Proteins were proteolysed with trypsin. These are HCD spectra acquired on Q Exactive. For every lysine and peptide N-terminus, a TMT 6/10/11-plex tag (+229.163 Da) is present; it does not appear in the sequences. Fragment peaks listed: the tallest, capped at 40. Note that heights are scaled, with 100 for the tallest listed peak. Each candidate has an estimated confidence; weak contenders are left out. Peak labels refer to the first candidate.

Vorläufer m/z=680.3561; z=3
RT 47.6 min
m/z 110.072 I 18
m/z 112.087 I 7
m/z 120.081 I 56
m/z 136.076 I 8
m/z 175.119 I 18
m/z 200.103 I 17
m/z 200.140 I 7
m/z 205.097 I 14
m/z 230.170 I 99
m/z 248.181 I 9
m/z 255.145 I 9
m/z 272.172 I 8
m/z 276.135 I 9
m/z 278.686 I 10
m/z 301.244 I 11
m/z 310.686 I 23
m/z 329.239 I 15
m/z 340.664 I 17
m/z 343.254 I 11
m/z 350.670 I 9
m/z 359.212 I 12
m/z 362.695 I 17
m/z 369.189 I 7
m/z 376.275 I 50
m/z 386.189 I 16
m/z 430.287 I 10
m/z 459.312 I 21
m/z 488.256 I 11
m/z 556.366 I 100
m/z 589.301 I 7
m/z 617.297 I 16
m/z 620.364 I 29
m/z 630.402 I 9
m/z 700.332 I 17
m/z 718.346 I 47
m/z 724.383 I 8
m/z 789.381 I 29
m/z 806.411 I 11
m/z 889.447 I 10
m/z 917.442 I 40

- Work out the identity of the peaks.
  376.275  y(1)
620.364  y(3)
310.686  y(3)^2
359.212  b(1)
488.256  b(2)
617.297  b(3)
718.346  b(4)
789.381  b(5)
917.442  b(6)
459.312  y(2)-64
556.366  y(3)-64
278.686  y(3)-64^2
700.332  b(4)-18
589.301  a(3)
889.447  a(6)
200.103  internal AQ
205.097  internal FG
276.135  internal QF
120.081  Imm-F
230.170  whole tag

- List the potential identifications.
  EEETAQFGAQVPM(ox)K
Assignment confidence: 0.99